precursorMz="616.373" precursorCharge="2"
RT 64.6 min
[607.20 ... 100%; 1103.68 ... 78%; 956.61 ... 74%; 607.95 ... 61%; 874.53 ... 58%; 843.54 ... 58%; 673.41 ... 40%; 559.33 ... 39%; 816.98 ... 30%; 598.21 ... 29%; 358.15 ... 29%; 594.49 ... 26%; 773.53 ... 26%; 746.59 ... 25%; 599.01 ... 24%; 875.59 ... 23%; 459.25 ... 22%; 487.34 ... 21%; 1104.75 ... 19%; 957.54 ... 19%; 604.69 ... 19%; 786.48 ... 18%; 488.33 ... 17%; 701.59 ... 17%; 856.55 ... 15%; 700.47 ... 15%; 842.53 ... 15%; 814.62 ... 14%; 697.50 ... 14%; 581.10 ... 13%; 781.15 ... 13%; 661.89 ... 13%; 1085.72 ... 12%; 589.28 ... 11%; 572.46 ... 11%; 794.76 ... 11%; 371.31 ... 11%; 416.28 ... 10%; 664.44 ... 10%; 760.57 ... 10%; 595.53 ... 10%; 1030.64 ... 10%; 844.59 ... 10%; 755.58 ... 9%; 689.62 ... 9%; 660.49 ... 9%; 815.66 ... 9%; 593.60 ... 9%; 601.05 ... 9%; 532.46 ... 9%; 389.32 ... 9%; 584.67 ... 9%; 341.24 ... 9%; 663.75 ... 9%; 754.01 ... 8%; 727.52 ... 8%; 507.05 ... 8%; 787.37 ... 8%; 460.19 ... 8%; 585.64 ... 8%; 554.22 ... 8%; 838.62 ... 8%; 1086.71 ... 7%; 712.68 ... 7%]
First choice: KFLGLTLTPNK (confidence 0.99)
Theoretical neutral mass: 1230.7336 Da
Cleavages seen: 9 of 10
Protein: Glycine betaine transporter 1 (NWMN_1261, A0A0H3K8I4)
Organism: Staphylococcus aureus
Order not shown by the fragments: P9-N10
Annotation: 607.20 precursor-H2O^2; 1103.68 y10; 956.61 y9; 874.53 b8; 843.54 y8; 673.41 y6; 559.33 b5; 358.15 y3; 773.53 b7; 875.59 b8 M+1; 459.25 y4; 1104.75 y10 M+1; 957.54 y9 M+1; 786.48 y7; 856.55 b8-H2O; 1085.72 b10; 572.46 y5; 371.31 b3-H2O; 844.59 y8 M+1; 755.58 b7-H2O; 660.49 b6; 389.32 b3; 341.24 y3-NH3; 787.37 y7 M+1; 460.19 y4 M+1; 554.22 y5-H2O

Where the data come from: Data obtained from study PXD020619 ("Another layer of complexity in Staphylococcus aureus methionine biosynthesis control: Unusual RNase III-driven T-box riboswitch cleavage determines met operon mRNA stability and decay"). The sample material stems from Staphylococcus aureus subsp. aureus str. Newman. Sample conditions: strain: Newman; material: cells; medium: chemically defined medium without methionine; treatment: methionine addition after methionine deprivation; dose: 10 mM methionine; time: 60 min after methionine addition; method: Orbitrap Elite, label-free. Enzyme used for proteolysis: trypsin. The fragments were produced by CID. The fragment scans are low resolution (about ±0.5 m/z).